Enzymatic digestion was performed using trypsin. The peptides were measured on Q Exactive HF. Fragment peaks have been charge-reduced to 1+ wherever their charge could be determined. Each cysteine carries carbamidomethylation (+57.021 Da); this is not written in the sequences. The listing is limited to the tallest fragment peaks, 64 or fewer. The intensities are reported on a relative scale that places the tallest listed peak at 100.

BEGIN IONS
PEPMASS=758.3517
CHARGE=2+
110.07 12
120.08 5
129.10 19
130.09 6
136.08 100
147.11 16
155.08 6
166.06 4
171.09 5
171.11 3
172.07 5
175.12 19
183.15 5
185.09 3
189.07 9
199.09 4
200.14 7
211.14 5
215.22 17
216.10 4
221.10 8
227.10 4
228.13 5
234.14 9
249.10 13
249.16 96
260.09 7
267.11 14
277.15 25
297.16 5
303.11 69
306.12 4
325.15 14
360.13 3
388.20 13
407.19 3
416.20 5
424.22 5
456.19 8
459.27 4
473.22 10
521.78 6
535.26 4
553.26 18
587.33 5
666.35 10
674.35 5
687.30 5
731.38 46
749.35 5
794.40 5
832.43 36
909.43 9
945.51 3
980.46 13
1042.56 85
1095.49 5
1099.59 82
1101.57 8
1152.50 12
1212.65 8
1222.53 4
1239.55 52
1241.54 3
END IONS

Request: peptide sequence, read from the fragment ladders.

The precursor m/z of 758.3517 at charge 2+ translates to a neutral mass of 1514.689 Da.

y series read C-terminus first; origin at water plus a proton (19.018):
y1 147.11: +128.09 = K
y2 234.14: +87.03 = S
y3 424.22: +190.08 = W(+3.99)
y4 553.26: +129.04 = E
y5 666.35: +113.09 = L/I
y6 794.40: +128.05 = Q
y7 909.43: +115.03 = D
y8 980.46: +71.03 = A
y9 1095.49: +115.03 = D
y10 1152.50: +57.01 = G
Subtract the last y ion from the whole peptide (MH+): 363.20 = a gap, not read here

What the steps support is (363.20 Da)GDADQLEW[Trp->Kynurenin]SK; they leave the rest open. Any L could be I.

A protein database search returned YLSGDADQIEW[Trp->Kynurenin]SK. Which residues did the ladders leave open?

Gap 363.20 -> YLS (363.179)
Peptide mass: 1514.689 Da (calculated).

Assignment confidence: strong
Matched peaks: 147.11 [y1], 234.14 [y2], 424.22 [y3], 553.26 [y4], 666.35 [y5], 794.40 [y6], 909.43 [y7], 980.46 [y8], 1095.49 [y9], 1152.50 [y10], 1239.55 [y11], 277.15 [b2], 129.10 [y1-H2O], 130.09 [y1-NH3], 407.19 [y3-NH3], 1222.53 [y11-NH3], 249.16 [a2], 749.35 [p-H2O^2], 260.09 [int(SGD)], 136.08 [Imm-Y]